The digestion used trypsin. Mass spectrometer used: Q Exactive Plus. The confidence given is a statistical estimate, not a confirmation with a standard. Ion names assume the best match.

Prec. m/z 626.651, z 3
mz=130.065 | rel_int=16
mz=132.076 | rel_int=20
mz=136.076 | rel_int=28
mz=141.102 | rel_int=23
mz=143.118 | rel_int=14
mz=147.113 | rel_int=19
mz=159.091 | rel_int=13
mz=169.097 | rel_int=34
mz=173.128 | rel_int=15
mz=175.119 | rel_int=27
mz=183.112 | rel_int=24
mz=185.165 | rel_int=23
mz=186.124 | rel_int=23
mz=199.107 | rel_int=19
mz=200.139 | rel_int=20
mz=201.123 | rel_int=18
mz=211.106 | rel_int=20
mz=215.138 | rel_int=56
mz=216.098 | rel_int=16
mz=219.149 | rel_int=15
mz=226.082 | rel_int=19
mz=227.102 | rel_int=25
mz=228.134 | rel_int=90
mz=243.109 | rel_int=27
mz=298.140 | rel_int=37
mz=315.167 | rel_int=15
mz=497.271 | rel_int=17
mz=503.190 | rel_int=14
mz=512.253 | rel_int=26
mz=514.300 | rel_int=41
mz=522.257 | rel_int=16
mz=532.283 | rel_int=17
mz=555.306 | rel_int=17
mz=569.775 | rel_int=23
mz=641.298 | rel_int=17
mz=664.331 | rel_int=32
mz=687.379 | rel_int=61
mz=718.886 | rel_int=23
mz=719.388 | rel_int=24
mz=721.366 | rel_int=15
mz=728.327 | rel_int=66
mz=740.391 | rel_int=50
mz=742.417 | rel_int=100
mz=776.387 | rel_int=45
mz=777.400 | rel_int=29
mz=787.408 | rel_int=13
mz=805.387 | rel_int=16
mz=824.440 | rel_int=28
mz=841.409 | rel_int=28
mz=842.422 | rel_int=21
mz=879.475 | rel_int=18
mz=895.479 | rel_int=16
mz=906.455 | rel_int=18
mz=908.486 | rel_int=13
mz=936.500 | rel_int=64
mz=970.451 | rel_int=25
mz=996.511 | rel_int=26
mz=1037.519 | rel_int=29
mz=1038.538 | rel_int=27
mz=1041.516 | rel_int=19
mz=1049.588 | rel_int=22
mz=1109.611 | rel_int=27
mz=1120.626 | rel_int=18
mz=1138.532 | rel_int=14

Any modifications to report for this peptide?
Yes, record oxidation on M15.

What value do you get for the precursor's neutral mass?
Subtract 1.00728 from the m/z and multiply the result by 3: 1876.931 Da.

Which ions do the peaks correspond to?
y_1 147.11
y_4 512.25
y_5 641.30
y_6 728.33
y_7 841.41
y_8 970.45
y_10 1138.53
y_10++ 569.78
b_2 200.14
b_5 514.30
b_7 740.39
b_9 908.49
b_10 1037.52
y_2-NH3 201.12
y_6-CH4SO 664.33
y_8-CH4SO 906.46
b_2-NH3 183.11
b_5-NH3 497.27
internal EPA 298.14
internal TNV 315.17

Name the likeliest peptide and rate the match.
AKTNVPEPAELSEFM(ox)AK
Probability correct: 0.99

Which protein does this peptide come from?
Biotin carboxyl carrier protein of acetyl-CoA carboxylase 2, chloroplastic (BCCP2, Q9LLC1), residues 76 to 92; number of other genes with the same peptide: 1.